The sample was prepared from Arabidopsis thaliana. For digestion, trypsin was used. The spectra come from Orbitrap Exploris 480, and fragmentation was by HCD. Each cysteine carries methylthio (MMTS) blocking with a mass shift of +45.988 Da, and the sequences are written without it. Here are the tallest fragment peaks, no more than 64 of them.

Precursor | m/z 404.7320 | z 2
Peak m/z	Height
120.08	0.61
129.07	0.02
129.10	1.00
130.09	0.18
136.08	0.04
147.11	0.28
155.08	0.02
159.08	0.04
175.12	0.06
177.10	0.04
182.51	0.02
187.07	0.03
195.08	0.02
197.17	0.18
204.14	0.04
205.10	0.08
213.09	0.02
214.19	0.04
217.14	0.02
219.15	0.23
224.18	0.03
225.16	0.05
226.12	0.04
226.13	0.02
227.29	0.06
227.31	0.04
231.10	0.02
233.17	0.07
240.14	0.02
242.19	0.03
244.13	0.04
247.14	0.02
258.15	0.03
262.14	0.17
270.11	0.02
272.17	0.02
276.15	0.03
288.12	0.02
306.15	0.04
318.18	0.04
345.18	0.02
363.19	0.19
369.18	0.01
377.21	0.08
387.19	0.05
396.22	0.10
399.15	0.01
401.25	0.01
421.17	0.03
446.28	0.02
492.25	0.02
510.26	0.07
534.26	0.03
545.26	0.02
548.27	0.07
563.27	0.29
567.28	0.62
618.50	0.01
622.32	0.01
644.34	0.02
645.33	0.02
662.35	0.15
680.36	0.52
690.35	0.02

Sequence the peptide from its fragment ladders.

Converting the precursor at m/z 404.7320 (2+) to neutral mass gives 807.449 Da.

Start at 19.018 (water plus a proton) and follow the y series from the C-terminus:
y1 147.11: +128.09 = K
y2 262.14: +115.03 = D
y3 363.19: +101.05 = T
y4 510.26: +147.07 = F
y5 567.28: +57.02 = G
y6 680.36: +113.08 = L/I
MH+ minus the last y ion: 128.10 = K

b ladder (N-terminus first), start = proton (1.007):
b2 242.19: +241.18 = tentatively K + L/I, order unknown
b4 446.28: +204.09 = tentatively F + G, order unknown
The last b ion falls 344.17 short of MH+ minus water, which corresponds to an unread stretch

Result: KIGFTDK, 807.449 Da (calculated). The ladders do not distinguish L from I.

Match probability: 99%
Fragment matches: 129.10 [y1-H2O] | 567.28 [y5] | 120.08 [imm. F] | 680.36 [y6] | 147.11 [y1] | 363.19 [y3] | 130.09 [y1-NH3] | 262.14 [y2] | 396.22 [prec-NH3^2] | 205.10 [internal GF] | 510.26 [y4] | 225.16 [b2-NH3] | 177.10 [internal GF-CO] | 214.19 [a2] | 306.15 [internal GFT] | 244.13 [y2-H2O] | 318.18 [internal IGF] | 242.19 [b2] | 224.18 [b2-H2O] | 421.17 [internal GFTD] | 446.28 [b4] | 644.34 [b6-H2O] | 645.33 [b6-NH3] | 345.18 [y3-H2O] | 492.25 [y4-H2O]